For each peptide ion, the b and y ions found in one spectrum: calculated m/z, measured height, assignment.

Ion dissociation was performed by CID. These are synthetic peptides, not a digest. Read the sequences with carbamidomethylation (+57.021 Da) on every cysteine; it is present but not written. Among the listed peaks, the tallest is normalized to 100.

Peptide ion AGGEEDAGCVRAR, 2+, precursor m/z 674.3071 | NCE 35
246.156|5 = y2
315.130|3 = b4
395.211|100 = y7^2+
402.257|3 = y3
444.173|5 = b5
452.725|11 = y8^2+
501.326|2 = y4
517.246|20 = y9^2+
551.733|2 = b11^2+
559.199|16 = b6
581.767|3 = y10^2+
587.251|2 = b12^2+
610.278|11 = y11^2+
630.237|7 = b7
638.789|4 = y12^2+
661.356|2 = y5
687.258|1 = b8
718.378|5 = y6
789.415|28 = y7
847.289|1 = b9
904.442|2 = y8
946.357|1 = b10
1033.484|1 = y9
1102.458|4 = b11
1173.495|7 = b12
1219.548|1 = y11

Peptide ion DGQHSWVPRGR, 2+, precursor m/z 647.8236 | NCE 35
232.140|1 = y2
263.106|1 = b5^2+
292.685|1 = y5^2+
301.114|1 = b3
356.146|1 = b6^2+
388.242|1 = y3
405.680|1 = b7^2+
429.241|1 = y7^2+
438.173|2 = b4
454.206|1 = b8^2+
485.294|4 = y4
497.770|5 = y8^2+
525.205|4 = b5
532.257|1 = b9^2+
560.768|2 = b10^2+
561.799|2 = y9^2+
584.363|28 = y5
590.310|100 = y10^2+
711.284|2 = b6
770.442|2 = y6
810.353|3 = b7
857.474|2 = y7
907.406|3 = b8
994.533|1 = y8
1063.507|1 = b9
1120.528|2 = b10
1122.592|1 = y9

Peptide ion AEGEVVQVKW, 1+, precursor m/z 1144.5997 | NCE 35
333.192|2 = y2
387.151|4 = b4
432.261|4 = y3
486.219|13 = b5
560.319|13 = y4
585.288|24 = b6
659.388|14 = y5
713.346|49 = b7
758.456|9 = y6
812.415|100 = b8
887.499|2 = y7
940.510|24 = b9
944.520|29 = y8
1073.563|1 = y9

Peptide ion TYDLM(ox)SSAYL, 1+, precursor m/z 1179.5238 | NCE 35
366.202|1 = y3
380.145|1 = b3
453.234|1 = y4
493.229|1 = b4
540.266|1 = y5
640.265|8 = b5
687.302|6 = y6
727.297|6 = b6
800.386|7 = y7
814.329|11 = b7
885.366|54 = b8
915.413|4 = y8
1048.429|100 = b9
1078.476|1 = y9

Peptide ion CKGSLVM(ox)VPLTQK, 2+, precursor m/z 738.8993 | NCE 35
275.171|2 = y2
289.133|11 = b2
323.173|2 = b6^2+
343.216|1 = y6^2+
346.154|4 = b3
376.219|12 = y3
396.691|2 = b7^2+
433.186|6 = b4
446.225|2 = b8^2+
466.268|1 = y8^2+
489.303|4 = y4
546.270|15 = b5
551.293|4 = b10^2+
566.326|1 = y10^2+
586.356|100 = y5
594.836|2 = y11^2+
645.339|31 = b6
658.884|11 = y12^2+
665.846|7 = b12^2+
685.424|32 = y6
792.374|12 = b7
832.460|46 = y7
891.443|56 = b8
931.528|44 = y8
988.495|2 = b9
1044.612|20 = y9
1101.579|16 = b10
1131.644|12 = y10
1188.666|69 = y11
1202.627|14 = b11
1316.761|1 = y12
1330.686|10 = b12

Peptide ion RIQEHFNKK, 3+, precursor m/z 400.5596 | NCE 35
147.113|7 = y1
195.129|1 = y3^2+
199.629|3 = b3^2+
264.150|1 = b4^2+
268.663|1 = y4^2+
270.192|1 = b2
275.208|3 = y2
332.680|24 = b5^2+
337.193|15 = y5^2+
389.251|41 = y3
406.214|3 = b6^2+
463.236|36 = b7^2+
465.743|1 = y7^2+
522.285|3 = y8^2+
527.283|100 = b8^2+
527.294|100 = b4
536.319|71 = y4
664.353|9 = b5
673.378|1 = y5
802.421|1 = y6
811.421|5 = b6

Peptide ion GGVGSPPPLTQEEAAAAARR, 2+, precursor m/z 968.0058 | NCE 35
271.140|1 = b4
331.220|1 = y2
358.172|1 = b5
402.257|1 = y3
455.225|1 = b6
473.294|1 = y4
536.778|1 = y10^2+
544.331|1 = y5
552.278|1 = b7
587.302|2 = y11^2+
615.369|3 = y6
649.330|1 = b8
686.406|15 = y7
692.371|6 = y13^2+
740.897|13 = y14^2+
762.414|2 = b9
789.423|100 = y15^2+
815.448|14 = y8
832.939|11 = y16^2+
861.450|12 = y17^2+
863.462|2 = b10
880.950|2 = b19^2+
910.984|11 = y18^2+
939.495|7 = y19^2+
944.491|3 = y9
991.521|1 = b11
1072.549|2 = y10
1120.563|3 = b12
1173.597|3 = y11
1249.606|3 = b13
1286.681|1 = y12
1320.643|1 = b14
1383.734|4 = y13
1391.680|1 = b15
1462.717|1 = b16
1480.787|4 = y14
1533.754|1 = b17
1577.839|3 = y15
1604.792|1 = b18
1721.893|1 = y17
1760.893|10 = b19

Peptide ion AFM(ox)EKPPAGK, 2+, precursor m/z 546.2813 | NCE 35
204.134|4 = y2
219.113|7 = b2
235.142|1 = y5^2+
275.171|1 = y3
299.190|1 = y6^2+
312.147|1 = b5^2+
360.673|1 = b6^2+
363.711|1 = y7^2+
366.148|8 = b3
372.224|5 = y4
409.199|1 = b7^2+
437.229|100 = y8^2+
444.718|1 = b8^2+
469.277|66 = y5
473.229|1 = b9^2+
495.191|15 = b4
510.763|30 = y9^2+
597.372|24 = y6
623.286|7 = b5
720.339|2 = b6
726.414|36 = y7
817.391|1 = b7
873.450|24 = y8
888.428|7 = b8
945.450|5 = b9
1020.518|1 = y9